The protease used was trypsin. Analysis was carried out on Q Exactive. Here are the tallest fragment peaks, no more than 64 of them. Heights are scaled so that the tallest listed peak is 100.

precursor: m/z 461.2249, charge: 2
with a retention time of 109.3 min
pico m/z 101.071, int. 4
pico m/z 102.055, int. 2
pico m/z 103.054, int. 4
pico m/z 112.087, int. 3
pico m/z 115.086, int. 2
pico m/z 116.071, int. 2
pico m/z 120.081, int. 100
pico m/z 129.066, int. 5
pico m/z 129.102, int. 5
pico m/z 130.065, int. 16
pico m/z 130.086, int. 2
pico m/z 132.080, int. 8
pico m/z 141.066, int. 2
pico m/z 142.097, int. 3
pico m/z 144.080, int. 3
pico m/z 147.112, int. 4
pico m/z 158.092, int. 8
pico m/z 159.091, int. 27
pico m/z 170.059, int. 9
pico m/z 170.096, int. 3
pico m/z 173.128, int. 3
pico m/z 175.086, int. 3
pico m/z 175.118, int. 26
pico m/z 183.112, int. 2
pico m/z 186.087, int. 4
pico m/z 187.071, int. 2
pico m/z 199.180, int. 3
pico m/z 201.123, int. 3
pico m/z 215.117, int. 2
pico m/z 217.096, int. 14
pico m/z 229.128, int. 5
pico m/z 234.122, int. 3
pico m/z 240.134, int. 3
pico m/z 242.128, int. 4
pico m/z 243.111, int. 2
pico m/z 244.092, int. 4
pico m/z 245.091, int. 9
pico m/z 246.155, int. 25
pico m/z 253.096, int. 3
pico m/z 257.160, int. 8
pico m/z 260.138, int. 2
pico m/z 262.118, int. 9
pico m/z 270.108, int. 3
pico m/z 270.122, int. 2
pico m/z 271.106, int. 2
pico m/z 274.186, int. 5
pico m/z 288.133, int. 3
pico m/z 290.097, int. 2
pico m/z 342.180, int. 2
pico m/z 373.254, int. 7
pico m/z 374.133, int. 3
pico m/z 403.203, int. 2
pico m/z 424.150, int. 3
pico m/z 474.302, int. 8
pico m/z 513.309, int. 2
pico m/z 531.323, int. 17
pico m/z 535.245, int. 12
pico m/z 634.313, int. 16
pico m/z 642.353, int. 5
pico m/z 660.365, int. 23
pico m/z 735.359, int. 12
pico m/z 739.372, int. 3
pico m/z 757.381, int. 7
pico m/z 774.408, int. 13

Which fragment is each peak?
y1 +R (175.118); y2 +A (246.155); y5 +SSD (535.245); y6 +V (634.313); y7 +T (735.359); b2 +WT (288.133); y1-NH3 (158.092); y2-NH3 (229.128); b2-H2O (270.122); a2 (260.138); internal SSD (290.097); R-NH3 immonium (112.087); W immonium (159.091)

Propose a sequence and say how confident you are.
WTVSSDAR
Estimated confidence: secure, 99%
Probable second peptide in the scan: FNEGTVVR/2 at m/z 461.24, with b2 (262.118); y2 (274.186); y3 (373.254); y4 (474.302); y5 (531.323); y6 (660.365); y7 (774.408)